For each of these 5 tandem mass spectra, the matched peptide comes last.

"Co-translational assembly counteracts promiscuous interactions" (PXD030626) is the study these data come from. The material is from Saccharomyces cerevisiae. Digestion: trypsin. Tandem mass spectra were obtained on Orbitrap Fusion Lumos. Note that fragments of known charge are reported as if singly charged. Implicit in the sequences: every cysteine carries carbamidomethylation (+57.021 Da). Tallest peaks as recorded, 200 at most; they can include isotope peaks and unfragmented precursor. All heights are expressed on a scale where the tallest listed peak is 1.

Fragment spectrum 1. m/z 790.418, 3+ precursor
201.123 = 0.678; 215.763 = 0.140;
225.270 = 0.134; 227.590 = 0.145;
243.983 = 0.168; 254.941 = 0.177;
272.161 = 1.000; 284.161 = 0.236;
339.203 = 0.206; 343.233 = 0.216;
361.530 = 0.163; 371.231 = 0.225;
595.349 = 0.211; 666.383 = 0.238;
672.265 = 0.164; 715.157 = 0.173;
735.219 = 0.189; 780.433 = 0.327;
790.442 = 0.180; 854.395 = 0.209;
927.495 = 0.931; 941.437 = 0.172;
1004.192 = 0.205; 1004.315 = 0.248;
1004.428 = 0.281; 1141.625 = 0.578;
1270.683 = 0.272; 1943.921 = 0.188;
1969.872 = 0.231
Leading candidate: TVAVPIQENFETLFNATFSLK
Posterior probability: 90%
Mods: none
Explained intensity: 59%
Bond coverage: 9 of 20
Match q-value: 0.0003
Protein: Midasin (MDN1, Q12019)
Organism: Saccharomyces cerevisiae
Precursor neutral mass: 2368.232 Da
Annotated peaks: 272.16 b(3)+; 927.50 y(8)+; 201.12 b(2)+; 1141.63 y(10)+; 780.43 y(7)+; 1270.68 y(11)+; 666.38 y(6)+; 371.23 b(4)+; 343.23 a(4)+; 595.35 y(5)+; 339.20 internal PIQ

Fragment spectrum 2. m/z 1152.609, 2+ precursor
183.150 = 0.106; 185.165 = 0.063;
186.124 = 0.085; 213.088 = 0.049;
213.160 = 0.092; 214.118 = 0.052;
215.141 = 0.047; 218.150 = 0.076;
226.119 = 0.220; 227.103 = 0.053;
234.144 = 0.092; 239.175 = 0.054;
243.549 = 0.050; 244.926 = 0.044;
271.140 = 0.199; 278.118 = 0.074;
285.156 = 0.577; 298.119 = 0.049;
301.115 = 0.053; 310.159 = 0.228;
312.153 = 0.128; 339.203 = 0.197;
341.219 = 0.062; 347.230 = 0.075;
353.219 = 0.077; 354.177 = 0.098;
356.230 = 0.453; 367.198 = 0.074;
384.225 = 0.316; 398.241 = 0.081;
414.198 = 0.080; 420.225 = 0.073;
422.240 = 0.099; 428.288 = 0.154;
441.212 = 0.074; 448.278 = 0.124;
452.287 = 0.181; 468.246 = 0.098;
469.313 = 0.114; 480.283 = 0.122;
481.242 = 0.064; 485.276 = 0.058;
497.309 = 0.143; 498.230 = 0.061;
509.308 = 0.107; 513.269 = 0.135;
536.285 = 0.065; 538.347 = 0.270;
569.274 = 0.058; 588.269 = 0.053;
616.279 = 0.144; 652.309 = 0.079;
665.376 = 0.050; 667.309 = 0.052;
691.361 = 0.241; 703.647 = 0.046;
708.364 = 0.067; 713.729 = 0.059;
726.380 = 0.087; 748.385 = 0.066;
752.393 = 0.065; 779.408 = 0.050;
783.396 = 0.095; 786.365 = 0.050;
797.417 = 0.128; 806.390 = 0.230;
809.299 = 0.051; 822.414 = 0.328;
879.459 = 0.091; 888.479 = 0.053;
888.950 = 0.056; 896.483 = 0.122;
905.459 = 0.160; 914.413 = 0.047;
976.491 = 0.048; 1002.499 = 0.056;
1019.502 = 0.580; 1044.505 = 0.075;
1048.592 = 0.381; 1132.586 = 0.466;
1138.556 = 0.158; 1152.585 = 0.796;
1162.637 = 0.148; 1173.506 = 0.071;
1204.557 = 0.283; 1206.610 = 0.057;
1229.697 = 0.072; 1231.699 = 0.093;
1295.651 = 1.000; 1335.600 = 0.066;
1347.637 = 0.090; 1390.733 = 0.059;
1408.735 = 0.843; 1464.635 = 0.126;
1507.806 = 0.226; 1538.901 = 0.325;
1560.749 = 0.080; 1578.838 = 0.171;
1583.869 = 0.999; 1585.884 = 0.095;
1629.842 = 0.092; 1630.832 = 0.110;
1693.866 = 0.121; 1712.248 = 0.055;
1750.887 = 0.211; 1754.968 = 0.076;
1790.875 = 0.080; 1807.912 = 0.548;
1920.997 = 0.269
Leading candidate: LGNVLGGDAVIYLNVDNETLSK
Posterior probability: 99%
Mods: none
Explained intensity: 49%
Bond coverage: 17 of 21
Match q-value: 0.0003
Protein: Cysteine proteinase 1, mitochondrial (LAP3, Q01532)
Organism: Saccharomyces cerevisiae
Precursor neutral mass: 2303.203 Da
Annotated peaks: 1295.65 y(11)+; 1408.74 y(12)+; 1019.50 y(9)+; 285.16 b(3)+; 1807.91 y(17)+; 1132.59 y(10)+; 356.23 a(4)+; 384.23 b(4)+; 1921.00 y(18)+; 691.36 y(6)+; 806.39 y(7)+; 1507.81 y(13)+; 1750.89 y(16)+; 271.14 internal GNV; 1578.84 y(14)+; 905.46 y(8)+; 497.31 b(5)+; 797.42 b(9)+; 448.28 y(4)+; 896.48 b(10)+; 480.28 b(5)-NH3+; 1693.87 y(15)+; 469.31 a(5)+; 213.16 internal VL; 234.14 y(2)+; 879.46 b(10)-NH3+; 726.38 b(8)+; 186.12 internal NV-CO; 1790.88 y(17)-NH3+; 347.23 y(3)+; 367.20 b(4)-NH3+; 708.36 b(8)-H2O+; 185.17 internal VL-CO; 1390.73 y(12)-H2O+; 301.12 internal GGDA; 214.12 internal NV; 779.41 b(9)-H2O+; 215.14 internal TL

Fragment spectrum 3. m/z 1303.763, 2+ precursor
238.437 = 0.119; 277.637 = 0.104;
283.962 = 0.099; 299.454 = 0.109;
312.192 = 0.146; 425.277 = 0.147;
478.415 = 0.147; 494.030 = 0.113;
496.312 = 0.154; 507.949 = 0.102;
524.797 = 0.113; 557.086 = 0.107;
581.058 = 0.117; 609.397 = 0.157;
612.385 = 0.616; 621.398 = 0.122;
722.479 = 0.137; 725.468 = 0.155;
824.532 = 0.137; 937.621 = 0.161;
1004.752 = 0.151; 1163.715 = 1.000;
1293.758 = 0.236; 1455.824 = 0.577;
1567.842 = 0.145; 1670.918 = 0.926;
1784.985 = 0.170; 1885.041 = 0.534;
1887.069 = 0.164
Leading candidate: AIIPTLITLSQYEPELVLPVLQR
Posterior probability: 90%
Mods: none
Explained intensity: 70%
Bond coverage: 10 of 22
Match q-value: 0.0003
Protein: Pre-rRNA-processing protein RIX1 (RIX1, P38883)
Organism: Saccharomyces cerevisiae
Precursor neutral mass: 2605.511 Da
Annotated peaks: 1163.72 y(10)+; 1670.92 y(14)+; 612.39 y(5)+; 1455.82 y(12)+; 1885.04 y(16)+; 937.62 y(8)+; 609.40 b(6)+; 725.47 y(6)+; 496.31 b(5)+; 425.28 internal IIPT; 312.19 internal IPT; 722.48 b(7)+; 824.53 y(7)+

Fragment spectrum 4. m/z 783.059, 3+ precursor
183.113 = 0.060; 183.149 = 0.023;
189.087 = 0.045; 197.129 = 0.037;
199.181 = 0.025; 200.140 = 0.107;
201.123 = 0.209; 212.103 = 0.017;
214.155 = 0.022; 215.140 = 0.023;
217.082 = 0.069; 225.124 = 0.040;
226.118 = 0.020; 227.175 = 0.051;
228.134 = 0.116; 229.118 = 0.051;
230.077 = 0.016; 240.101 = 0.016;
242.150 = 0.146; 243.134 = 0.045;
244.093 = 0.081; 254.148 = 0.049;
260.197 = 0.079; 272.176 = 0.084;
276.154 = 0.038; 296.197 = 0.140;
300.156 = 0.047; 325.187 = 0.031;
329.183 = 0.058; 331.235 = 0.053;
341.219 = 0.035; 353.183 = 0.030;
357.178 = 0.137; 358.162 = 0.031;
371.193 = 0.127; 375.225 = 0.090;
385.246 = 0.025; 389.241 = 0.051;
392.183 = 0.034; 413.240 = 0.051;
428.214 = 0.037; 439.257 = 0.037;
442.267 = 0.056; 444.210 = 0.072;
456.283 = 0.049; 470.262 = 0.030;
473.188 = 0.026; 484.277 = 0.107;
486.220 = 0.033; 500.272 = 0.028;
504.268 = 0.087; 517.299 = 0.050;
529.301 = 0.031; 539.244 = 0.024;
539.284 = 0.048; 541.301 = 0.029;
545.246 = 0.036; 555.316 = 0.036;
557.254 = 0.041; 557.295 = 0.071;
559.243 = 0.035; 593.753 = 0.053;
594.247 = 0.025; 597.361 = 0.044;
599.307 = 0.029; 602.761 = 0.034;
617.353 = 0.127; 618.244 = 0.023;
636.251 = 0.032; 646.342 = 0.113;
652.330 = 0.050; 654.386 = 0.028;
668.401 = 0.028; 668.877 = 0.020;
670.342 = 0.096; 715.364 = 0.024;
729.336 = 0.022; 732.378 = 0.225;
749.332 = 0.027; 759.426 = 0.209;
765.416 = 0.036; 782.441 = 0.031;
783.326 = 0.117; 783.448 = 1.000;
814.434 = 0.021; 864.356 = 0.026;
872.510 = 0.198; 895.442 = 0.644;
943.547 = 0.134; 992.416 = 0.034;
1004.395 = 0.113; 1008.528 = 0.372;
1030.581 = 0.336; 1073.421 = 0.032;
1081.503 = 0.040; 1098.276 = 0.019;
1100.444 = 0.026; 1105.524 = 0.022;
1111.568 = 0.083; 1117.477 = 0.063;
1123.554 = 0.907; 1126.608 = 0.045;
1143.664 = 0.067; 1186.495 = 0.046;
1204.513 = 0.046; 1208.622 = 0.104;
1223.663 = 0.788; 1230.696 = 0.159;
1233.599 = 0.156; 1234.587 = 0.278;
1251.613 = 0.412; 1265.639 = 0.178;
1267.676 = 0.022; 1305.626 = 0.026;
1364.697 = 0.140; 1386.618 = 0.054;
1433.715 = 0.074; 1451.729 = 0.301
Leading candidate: TDGDGSNKDNISLSALIEQIEK
Posterior probability: 99%
Mods: none
Explained intensity: 28%
Bond coverage: 13 of 21
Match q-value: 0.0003
Protein: Tyrosine-protein phosphatase 3 (PTP3, P40048)
Organism: Saccharomyces cerevisiae
Precursor neutral mass: 2346.155 Da
Annotated peaks: 1123.55 y(21)++; 1030.58 y(9)+; 759.43 y(6)+; 872.51 y(7)+; 1230.70 y(11)+; 943.55 y(8)+; 371.19 internal IEQ; 646.34 y(5)+; 1004.40 b(10)+; 484.28 internal LIEQ; 217.08 b(2)+; 1143.66 y(10)+; 1117.48 b(11)+; 1386.62 b(14)-H2O+; 593.75 b(12)-H2O++; 389.24 y(3)+; 517.30 y(4)+; 1204.51 b(12)+; 1186.50 b(12)-H2O+; 189.09 a(2)+; 276.15 y(2)+; 559.24 b(11)++; 602.76 b(12)++; 353.18 internal IEQ-H2O; 500.27 y(4)-NH3+; 1100.44 b(11)-NH3+; 594.25 b(12)-NH3++; 385.25 internal LSAL; 729.34 b(15)-H2O++; 230.08 internal GDG

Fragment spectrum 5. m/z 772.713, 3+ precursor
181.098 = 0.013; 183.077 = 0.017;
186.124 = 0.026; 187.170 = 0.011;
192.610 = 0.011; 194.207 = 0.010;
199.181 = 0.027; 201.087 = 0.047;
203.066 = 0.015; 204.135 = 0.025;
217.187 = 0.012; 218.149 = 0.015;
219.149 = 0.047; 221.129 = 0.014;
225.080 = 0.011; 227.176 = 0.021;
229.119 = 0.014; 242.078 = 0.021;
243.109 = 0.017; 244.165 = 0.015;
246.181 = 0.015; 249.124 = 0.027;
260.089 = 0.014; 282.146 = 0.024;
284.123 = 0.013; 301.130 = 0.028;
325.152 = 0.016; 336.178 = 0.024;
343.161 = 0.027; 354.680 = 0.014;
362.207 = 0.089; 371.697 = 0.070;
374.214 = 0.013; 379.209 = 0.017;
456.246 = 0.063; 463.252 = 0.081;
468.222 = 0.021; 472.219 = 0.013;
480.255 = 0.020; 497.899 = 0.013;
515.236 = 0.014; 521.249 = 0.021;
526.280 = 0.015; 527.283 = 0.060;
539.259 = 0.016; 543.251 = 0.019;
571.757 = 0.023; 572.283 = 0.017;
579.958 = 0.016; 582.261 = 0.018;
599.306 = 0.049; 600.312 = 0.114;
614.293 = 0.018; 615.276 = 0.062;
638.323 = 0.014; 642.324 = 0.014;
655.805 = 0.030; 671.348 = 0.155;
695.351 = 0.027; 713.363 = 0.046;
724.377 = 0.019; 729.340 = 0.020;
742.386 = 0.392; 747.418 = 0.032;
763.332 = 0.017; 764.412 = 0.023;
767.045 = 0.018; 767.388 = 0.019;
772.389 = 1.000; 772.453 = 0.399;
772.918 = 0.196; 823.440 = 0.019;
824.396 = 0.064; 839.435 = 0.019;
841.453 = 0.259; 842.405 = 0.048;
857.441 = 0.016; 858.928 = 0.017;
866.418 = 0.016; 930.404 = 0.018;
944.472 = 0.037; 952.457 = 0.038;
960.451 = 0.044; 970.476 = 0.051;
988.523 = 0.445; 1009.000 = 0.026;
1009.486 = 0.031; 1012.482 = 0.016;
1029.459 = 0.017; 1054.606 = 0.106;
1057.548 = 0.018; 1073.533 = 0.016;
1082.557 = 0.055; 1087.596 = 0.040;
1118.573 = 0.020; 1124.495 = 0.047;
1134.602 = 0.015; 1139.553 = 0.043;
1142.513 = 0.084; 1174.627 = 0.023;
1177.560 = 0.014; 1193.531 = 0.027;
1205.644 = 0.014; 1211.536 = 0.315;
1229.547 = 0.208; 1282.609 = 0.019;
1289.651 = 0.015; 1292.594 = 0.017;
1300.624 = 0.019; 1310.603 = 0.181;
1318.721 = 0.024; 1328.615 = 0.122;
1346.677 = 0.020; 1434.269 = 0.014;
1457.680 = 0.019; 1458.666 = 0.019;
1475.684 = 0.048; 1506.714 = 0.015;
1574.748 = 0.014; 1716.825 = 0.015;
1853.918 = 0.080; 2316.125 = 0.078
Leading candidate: EAVYHLEQGDSVFVAAHTSAGK
Posterior probability: 99%
Mods: none
Explained intensity: 53%
Bond coverage: 16 of 21
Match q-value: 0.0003
Protein: Antiviral helicase SKI2 (SKI2, P35207)
Organism: Saccharomyces cerevisiae
Precursor neutral mass: 2315.117 Da
Annotated peaks: 988.52 y(10)+; 742.39 y(8)+; 1211.54 b(11)-H2O+; 841.45 y(9)+; 1229.55 b(11)+; 1310.60 b(12)-H2O+; 671.35 y(7)+; 1328.62 b(12)+; 600.31 y(6)+; 362.21 y(4)+; 1142.51 b(10)+; 463.25 y(5)+; 2316.13 p+; 371.70 y(8)++; 824.40 b(7)-H2O+; 615.28 b(11)++; 842.41 b(7)+; 1475.68 b(13)+; 1124.50 b(10)-H2O+; 201.09 b(2)+; 713.36 b(6)+; 1087.60 y(11)+; 952.46 b(8)-H2O+; 655.81 b(12)-H2O++; 301.13 internal YH; 695.35 b(6)-H2O+; 186.12 y(2)-H2O+; 1009.00 y(19)++; 204.14 y(2)+; 282.15 b(3)-H2O+; 336.18 y(7)++; 571.76 b(10)++; 1174.63 y(12)+; 242.08 internal GDS-H2O; 1346.68 y(14)+; 729.34 b(13)-H2O++; 1300.62 a(12)+; 1458.67 b(13)-NH3+; 724.38 y(8)-H2O+; 1457.68 b(13)-H2O+; 823.44 y(9)-H2O+; 767.05 p-NH3+++; 379.21 internal VAAH; 183.08 b(2)-H2O+; 1012.48 b(19)-H2O++; 203.07 internal DS; 1289.65 y(13)+; 1716.83 b(16)+; 1574.75 b(14)+; 260.09 internal GDS